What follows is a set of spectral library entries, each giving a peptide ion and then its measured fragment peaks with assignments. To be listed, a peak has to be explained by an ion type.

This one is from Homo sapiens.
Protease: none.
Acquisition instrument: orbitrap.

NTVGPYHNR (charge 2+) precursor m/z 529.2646
74.060 4 imm. T
87.056 5 a1
110.072 5 imm. H
173.129 5 internal TV-CO
175.119 4 y1
198.087 18 b2-H2O
201.122 3 internal TV
216.098 31 b2
289.162 5 y2
297.157 12 b3-H2O
315.166 3 b3
343.673 2 y5++
421.716 2 y7++
426.221 8 y3
589.281 3 y4
686.335 28 y5
726.333 5 y6-NH3
743.359 100 y6
842.427 29 y7
P(correct): 99%